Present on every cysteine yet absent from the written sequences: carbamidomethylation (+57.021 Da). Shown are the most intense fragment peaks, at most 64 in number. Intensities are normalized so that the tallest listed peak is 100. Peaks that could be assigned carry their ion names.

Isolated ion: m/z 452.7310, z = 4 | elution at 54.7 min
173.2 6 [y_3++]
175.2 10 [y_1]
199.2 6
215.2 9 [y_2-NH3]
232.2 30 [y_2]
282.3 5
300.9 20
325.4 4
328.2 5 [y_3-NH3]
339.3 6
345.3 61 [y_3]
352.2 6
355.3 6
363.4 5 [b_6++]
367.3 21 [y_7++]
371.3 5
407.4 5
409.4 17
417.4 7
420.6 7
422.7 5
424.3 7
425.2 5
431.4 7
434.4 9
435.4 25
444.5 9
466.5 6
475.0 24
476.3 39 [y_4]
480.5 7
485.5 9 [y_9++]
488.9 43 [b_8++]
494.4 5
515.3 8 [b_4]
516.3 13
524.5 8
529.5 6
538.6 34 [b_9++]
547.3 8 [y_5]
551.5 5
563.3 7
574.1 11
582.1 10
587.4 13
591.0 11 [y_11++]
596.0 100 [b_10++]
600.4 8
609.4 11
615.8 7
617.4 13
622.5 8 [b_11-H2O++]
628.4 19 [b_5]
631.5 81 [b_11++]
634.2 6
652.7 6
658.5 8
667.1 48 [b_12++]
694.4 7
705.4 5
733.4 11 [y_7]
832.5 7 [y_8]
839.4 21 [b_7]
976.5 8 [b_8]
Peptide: DWRGIPNHVDAAMLGR
Posterior probability: 99%
Modifications: none
Monoisotopic mass: 1806.8948 Da
Precursor error: +0.1 ppm
Intensity explained: 63%
Bonds covered: 12 of 15
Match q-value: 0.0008
From protein: Vitronectin isoform X1 (VTN, A0A6J0UEW2)
Observed mass: 1806.895 Da
Order taken from the database: D1-G4

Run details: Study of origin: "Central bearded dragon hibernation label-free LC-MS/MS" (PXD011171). This sample is of Pogona vitticeps origin. Protease: trypsin. Mass spectrometer: Orbitrap Fusion Lumos. Fragments were measured at unit resolution, so match them within 0.5 m/z.